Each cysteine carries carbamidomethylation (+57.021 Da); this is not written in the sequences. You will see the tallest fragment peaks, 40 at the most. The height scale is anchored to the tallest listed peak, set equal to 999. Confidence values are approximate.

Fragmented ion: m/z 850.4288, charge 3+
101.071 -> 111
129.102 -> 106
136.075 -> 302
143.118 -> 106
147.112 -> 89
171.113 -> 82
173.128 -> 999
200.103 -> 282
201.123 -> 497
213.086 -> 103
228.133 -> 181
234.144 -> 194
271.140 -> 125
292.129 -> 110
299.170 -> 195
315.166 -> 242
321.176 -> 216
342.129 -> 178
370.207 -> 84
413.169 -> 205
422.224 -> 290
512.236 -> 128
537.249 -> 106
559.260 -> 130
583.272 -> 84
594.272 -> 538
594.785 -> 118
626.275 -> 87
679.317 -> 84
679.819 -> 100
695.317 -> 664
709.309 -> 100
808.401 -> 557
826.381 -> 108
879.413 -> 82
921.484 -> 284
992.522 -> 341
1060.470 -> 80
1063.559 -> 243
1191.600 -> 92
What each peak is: 147.112 is y1 | 234.144 is y2 | 321.176 is y3 | 422.224 is y4 | 537.249 is y5 | 594.272 is y6 | 695.317 is y7 | 808.401 is y8 | 921.484 is y9 | 992.522 is y10 | 1063.559 is y11 | 201.123 is b2 | 315.166 is b3 | 129.102 is y1-H2O | 709.309 is b7-H2O | 879.413 is b9-H2O | 173.128 is a2 | 143.118 is int AV-CO | 171.113 is int AV | 200.103 is int QA | 213.086 is int PD | 228.133 is int IN | 271.140 is int QAA | 292.129 is int AYG | 299.170 is int AVQ | 342.129 is int PDE | 370.207 is int AAVQ | 413.169 is int PDEA | 512.236 is int PDEAV | 583.272 is int PDEAVA | 101.071 is imm(Q) | 136.075 is imm(Y)
Putative IDs:
1. SINPDEAVAYGAAVQAAILTGDTSSK, 99%
Mods: none | Error: -0.4 ppm | Explained intensity: 91% | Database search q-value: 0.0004 | Protein: Heat shock protein 70 (DASC09_056250, A0AAV5QUU3) | Position in protein: 364-389 | Neutral mass: 2548.265 Da | Residues the ladder does not order: S1-I2, P4-Q15

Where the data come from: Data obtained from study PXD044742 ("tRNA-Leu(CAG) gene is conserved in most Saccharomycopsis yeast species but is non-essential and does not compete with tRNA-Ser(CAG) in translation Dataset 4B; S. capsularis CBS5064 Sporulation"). Sample origin: Saccharomycopsis capsularis. The sample: strain: CBS 5064; material: cells; treatment: sporulation conditions; medium: YM agar; time: 24 days at 25 °C. Digestion of the proteins employed trypsin. Fragmentation by HCD; spectra measured on Q Exactive.